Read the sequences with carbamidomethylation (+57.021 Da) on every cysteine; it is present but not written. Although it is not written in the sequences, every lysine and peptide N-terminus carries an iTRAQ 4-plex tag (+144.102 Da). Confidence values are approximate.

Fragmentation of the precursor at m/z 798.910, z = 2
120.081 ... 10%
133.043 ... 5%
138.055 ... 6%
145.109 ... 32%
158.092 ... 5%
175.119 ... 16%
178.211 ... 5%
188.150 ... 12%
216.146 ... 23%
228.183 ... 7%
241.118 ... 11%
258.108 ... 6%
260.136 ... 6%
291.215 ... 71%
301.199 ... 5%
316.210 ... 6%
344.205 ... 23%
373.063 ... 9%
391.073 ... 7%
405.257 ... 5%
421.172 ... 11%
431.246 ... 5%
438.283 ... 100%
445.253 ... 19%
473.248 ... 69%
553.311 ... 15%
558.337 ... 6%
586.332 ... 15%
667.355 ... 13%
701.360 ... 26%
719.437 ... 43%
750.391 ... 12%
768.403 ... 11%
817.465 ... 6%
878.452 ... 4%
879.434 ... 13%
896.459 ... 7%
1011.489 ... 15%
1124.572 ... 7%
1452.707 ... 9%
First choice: AQEIDQTNDFK (99%)
Mods: only the fixed ones
Elemental formula: C63[13C]6H109N17[15N]2O24
Backbone bonds with an ion: 10 of 10
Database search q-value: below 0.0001
Stretches of unproven order: none
Labelled peaks:
- y1, 291.215
- y2, 438.283
- y3, 553.311
- y4, 667.355
- y5, 768.403
- y6, 896.459
- y7, 1011.489
- y8, 1124.572
- b1, 216.146
- b2, 344.205
- b3, 473.248
- b4, 586.332
- b5, 701.360
- y5-H2O, 750.391
- y6-H2O, 878.452
- y6-NH3, 879.434
- a1, 188.150
- a2, 316.210
- a3, 445.253
- a4, 558.337
- internal-QE, 258.108
- Imm-F, 120.081
- whole tag, 145.109

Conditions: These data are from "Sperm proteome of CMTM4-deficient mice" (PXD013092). Sample origin: Mus musculus. Sample conditions: material: sperm; itraq mix: Cmtm4 knockout and wild type. Digest: trypsin. The instrument in this experiment was Q Exactive.